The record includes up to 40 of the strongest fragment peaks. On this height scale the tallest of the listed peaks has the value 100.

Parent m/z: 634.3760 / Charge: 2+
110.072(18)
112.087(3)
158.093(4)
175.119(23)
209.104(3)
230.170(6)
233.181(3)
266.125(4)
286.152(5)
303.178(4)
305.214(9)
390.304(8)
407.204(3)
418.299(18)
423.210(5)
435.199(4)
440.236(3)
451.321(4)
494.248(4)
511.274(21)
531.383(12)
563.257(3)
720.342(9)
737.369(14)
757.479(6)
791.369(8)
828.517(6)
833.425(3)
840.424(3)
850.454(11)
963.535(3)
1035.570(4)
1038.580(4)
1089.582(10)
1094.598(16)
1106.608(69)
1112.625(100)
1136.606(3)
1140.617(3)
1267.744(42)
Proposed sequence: [+304.2071]-ILPEAHQR
Estimated confidence: 99%
Mods: a TMTpro tag on the N-terminus | Theoretical neutral mass: 1266.7369 Da | Precursor mass error: +0.4 ppm | Explained intensity: 49% | Source protein: Valine--tRNA ligase (VARS1, P26640) | Protein's organism: Homo sapiens | Observed mass: 1266.737 Da
Peak annotations: 175.119 (y1), 303.178 (y2), 440.236 (y3), 511.274 (y4), 737.369 (y6), 850.454 (y7), 418.299 (b1), 531.383 (b2), 757.479 (b4), 828.517 (b5), 158.093 (y1-NH3), 286.152 (y2-NH3), 423.210 (y3-NH3), 494.248 (y4-NH3), 720.342 (y6-NH3), 833.425 (y7-NH3), 390.304 (a1), 1267.744 (precursor), 435.199 (internal-PEAH), 563.257 (internal-PEAHQ), 110.072 (immonium H), 112.087 (immonium R-NH3), 305.214 (tag ion)

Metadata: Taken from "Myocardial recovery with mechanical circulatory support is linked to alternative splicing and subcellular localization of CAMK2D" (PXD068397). The analysed material came from Homo sapiens. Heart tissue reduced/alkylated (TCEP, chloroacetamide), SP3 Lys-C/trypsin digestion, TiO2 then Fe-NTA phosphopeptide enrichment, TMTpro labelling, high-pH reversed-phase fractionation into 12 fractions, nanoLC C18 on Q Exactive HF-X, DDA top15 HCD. Digestion of the proteins employed trypsin. Analysis was carried out on Q Exactive HF-X. These are deconvoluted peaks, so an ion of higher charge, the precursor included, can appear at its 1+ m/z.